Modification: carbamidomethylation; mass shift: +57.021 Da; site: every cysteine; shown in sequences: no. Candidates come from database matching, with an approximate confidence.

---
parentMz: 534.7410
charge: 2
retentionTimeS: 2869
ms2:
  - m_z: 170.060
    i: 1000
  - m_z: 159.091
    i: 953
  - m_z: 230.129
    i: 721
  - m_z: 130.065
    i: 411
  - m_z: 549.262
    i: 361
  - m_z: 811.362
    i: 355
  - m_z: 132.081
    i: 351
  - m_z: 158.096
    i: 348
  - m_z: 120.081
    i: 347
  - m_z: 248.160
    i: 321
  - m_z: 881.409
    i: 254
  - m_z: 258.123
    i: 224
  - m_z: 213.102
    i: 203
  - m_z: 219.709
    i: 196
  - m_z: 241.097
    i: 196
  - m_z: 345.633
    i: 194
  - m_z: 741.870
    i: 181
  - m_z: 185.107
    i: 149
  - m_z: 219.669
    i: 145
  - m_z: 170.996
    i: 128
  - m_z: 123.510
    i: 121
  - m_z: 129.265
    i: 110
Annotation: 248.160 y_2 | 549.262 y_4 | 811.362 y_6 | 258.123 b_2 | 230.129 a_2 | 120.081 imm(F) | 159.091 imm(W)
Top hit: WAFN(+0.98)WDTK (confidence 0.90)
PTMs: deamidation on N4; Formula: C52H65N11O14; Calculated monoisotopic mass: 1067.4712 Da; Share of listed intensity explained: 45%; Source protein: Hyaluronidase-1 (HYAL1, Q12794); Residues: 137-144; Species: Homo sapiens; Measured neutral mass: 1067.467 Da

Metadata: Species: Homo sapiens. Proteolytic enzyme: trypsin. Fragmentation: HCD.